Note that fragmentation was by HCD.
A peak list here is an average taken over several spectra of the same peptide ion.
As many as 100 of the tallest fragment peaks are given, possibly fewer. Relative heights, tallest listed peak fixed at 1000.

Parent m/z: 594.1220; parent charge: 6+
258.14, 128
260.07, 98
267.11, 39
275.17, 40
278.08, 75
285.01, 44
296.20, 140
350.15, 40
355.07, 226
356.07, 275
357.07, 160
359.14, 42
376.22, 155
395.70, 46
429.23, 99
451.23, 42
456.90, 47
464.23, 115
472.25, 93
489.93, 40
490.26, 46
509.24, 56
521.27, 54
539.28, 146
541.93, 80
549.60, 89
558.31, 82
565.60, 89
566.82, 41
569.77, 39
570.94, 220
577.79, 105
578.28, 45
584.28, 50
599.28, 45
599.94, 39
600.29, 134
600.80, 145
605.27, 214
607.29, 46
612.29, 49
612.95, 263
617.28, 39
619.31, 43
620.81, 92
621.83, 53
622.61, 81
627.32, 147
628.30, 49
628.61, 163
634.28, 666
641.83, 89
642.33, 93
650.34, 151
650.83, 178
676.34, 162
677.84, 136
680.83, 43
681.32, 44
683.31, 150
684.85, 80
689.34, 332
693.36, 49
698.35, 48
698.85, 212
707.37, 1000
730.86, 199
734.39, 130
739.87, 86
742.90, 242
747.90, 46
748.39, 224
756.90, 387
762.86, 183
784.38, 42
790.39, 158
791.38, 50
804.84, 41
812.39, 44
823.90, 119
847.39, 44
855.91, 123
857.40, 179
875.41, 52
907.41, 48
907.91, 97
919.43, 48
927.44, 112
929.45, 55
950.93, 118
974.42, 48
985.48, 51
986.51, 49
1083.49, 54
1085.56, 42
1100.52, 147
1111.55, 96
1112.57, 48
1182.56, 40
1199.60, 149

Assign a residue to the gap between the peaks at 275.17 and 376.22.
Taking the difference yields 101.05, in agreement with threonine (T), residue mass 101.05.

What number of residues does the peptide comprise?
30 amino acid residues.

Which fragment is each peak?
275.17 -> y2, 376.22 -> y3, 539.28 -> y4, 676.34 -> y5, 790.39 -> y6, 395.70 -> y6²⁺, 927.44 -> y7, 464.23 -> y7²⁺, 1111.55 -> y9, 620.81 -> y10²⁺, 689.34 -> y11²⁺, 762.86 -> y12²⁺, 812.39 -> y13²⁺, 541.93 -> y13³⁺, 855.91 -> y14²⁺, 570.94 -> y14³⁺, 907.41 -> y15²⁺, 605.27 -> y15³⁺, 950.93 -> y16²⁺, 634.28 -> y16³⁺, 683.31 -> y17³⁺, 429.23 -> b4, 621.83 -> b10²⁺, 650.34 -> b11²⁺, 707.37 -> b12²⁺, 756.90 -> b13²⁺, 258.14 -> y2-NH3, 521.27 -> y4-H2O, 612.29 -> y10-NH3²⁺, 680.83 -> y11-NH3²⁺, 730.86 -> y12-CH4SO²⁺, 823.90 -> y14-CH4SO²⁺, 847.39 -> y14-NH3²⁺, 875.41 -> y15-CH4SO²⁺, 296.20 -> b3-H2O, 627.32 -> b6-NH3, 641.83 -> b11-NH3²⁺, 698.35 -> b12-H2O²⁺, 698.85 -> b12-NH3²⁺, 747.90 -> b13-H2O²⁺, 748.39 -> b13-NH3²⁺, 1083.49 -> b19-NH3²⁺, 260.07 -> int SCS-H2O, 267.11 -> int HE, 278.08 -> int SCS, 451.23 -> int HEAL, 558.31 -> int KSRW, 642.33 -> b11-NH3²⁺ 13C, 650.83 -> b11²⁺ 13C, 681.32 -> y11-NH3²⁺ 13C, 791.38 -> y6 13C, 907.91 -> y15²⁺ 13C, 1112.57 -> y9 13C

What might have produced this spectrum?
LTVDKSRWQQGNVFSCSVM(ox)HEALHNHYTQK
Estimated confidence: high
Other contenders: none found